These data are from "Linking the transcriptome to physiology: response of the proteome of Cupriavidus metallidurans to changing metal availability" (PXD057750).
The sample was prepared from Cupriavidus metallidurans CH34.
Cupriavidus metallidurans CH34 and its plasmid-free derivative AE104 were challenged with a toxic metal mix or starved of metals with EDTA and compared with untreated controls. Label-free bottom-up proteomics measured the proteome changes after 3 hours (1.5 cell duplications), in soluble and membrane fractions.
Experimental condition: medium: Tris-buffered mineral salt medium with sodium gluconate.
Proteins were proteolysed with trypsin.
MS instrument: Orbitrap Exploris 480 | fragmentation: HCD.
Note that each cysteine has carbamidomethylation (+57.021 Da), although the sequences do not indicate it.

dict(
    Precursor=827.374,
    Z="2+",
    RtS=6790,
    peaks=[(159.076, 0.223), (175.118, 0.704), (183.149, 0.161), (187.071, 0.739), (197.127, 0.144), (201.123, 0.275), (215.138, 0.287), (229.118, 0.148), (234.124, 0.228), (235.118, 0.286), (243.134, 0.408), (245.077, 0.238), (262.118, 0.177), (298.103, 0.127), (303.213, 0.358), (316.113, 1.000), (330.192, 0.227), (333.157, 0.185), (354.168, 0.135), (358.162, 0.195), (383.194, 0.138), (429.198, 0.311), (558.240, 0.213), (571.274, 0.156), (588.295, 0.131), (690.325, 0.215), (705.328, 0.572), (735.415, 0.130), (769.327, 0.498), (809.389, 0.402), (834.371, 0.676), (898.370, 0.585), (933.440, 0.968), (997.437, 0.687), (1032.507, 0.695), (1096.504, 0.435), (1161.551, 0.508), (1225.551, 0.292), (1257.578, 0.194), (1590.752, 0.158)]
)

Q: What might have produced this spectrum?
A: {"ADELEVVEGM[Oxidation]QFDR": "99%"}

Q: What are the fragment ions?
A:
a2	159.076
y1	175.118
b2	187.071
int EV-CO	201.123
int EL-CO	215.138
int EV	229.118
int EL	243.134
int DE	245.077
b3-H2O	298.103
b3	316.113
int DEL	358.162
b4	429.198
b5	558.240
y6-CH4SO	705.328
y6	769.327
y7-CH4SO	834.371
y7	898.370
y8-CH4SO	933.440
y8	997.437
y9-CH4SO	1032.507
y9	1096.504
y10-CH4SO	1161.551
y10	1225.551

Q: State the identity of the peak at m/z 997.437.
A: The identity of the m/z 997.437 peak is y8: the last 8 residues (VEGMQFDR), charge 1+.

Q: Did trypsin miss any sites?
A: It has none.

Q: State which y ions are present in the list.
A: y1, y6, y7, y8, y9 and y10.